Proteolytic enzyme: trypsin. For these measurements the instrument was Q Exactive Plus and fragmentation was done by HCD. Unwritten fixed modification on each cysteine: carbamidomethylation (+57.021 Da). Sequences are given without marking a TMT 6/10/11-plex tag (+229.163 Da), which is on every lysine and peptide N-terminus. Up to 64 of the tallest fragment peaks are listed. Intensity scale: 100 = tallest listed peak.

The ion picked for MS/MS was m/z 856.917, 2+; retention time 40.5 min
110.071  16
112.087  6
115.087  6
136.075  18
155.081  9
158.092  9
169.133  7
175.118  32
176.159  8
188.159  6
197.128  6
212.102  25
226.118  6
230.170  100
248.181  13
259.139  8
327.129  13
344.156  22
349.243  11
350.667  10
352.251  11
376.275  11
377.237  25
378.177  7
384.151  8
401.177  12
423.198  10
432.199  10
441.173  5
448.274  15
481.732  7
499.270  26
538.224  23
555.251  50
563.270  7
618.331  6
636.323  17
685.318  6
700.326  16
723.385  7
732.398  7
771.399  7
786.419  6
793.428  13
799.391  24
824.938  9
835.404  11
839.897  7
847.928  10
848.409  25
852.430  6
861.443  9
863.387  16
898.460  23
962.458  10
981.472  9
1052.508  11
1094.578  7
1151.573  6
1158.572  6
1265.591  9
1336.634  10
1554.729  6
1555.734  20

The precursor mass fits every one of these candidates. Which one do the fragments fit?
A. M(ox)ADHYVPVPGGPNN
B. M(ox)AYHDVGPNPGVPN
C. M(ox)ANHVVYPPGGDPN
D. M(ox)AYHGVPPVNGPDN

Option A.

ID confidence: 0.99
What each peak is: 344.16: y3, 401.18: y4, 555.25: y6, 1265.59: y12, 1336.63: y13, 563.27: b3, 700.33: b4, 863.39: b5, 962.46: b6, 1158.57: b8, 327.13: y3-NH3, 384.15: y4-NH3, 441.17: y5-NH3, 538.22: y6-NH3, 499.27: b3-CH4SO, 799.39: b5-CH4SO, 898.46: b6-CH4SO, 1094.58: b8-CH4SO, 848.41: parent-NH3++, 212.10: internal PGG, 423.20: internal PGGPN, 110.07: immonium H, 136.08: immonium Y, 230.17: tag ion